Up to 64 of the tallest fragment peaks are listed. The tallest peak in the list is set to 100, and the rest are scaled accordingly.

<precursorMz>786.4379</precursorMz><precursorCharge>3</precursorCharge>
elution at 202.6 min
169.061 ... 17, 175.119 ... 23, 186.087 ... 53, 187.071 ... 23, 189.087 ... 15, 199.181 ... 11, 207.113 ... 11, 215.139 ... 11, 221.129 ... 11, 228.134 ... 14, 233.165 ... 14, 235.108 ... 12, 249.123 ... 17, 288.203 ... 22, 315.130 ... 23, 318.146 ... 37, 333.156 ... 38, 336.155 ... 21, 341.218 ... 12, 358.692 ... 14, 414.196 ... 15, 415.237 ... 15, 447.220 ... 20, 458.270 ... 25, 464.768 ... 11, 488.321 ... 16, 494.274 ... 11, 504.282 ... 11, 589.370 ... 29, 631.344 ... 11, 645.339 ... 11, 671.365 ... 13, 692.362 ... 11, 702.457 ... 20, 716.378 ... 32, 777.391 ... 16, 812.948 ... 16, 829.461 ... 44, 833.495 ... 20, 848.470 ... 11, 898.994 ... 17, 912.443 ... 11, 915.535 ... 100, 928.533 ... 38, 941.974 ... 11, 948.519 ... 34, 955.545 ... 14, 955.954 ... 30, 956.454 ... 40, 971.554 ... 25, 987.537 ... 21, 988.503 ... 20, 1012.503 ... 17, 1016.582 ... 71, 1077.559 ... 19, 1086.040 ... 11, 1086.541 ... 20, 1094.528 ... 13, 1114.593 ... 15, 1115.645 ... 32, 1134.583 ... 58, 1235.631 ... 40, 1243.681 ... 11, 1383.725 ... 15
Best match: K(+57.02)M(+15.99)ALQALVGEQVTPSMLNLLK
Match confidence: 0.30
Alternative assignments: (+57.02)-KM(+15.99)ALQALVGEQVTPSMLNLLK [0.10]
Measured neutral mass: 2356.292 Da
Labelled peaks for the first candidate: 915.535 (y8+); 458.270 (y8++); 1016.582 (y9+); 1115.645 (y10+); 333.156 (b2+); 645.339 (b5+); 716.378 (b6+); 358.692 (b6++); 829.461 (b7+); 415.237 (b7++); 928.533 (b8+); 464.768 (b8++); 1114.593 (b10+); 671.365 (b12++); 812.948 (y15-NH3++); 848.470 (y16-NH3++); 315.130 (int. GEQ); 341.218 (int. LNL); 414.196 (int. VGEQ)

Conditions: Recorded for this sample: organism: Synechococcus; treatment: cyanophage infection. Cleaved with trypsin. Acquisition details: instrument Q Exactive, fragmentation HCD.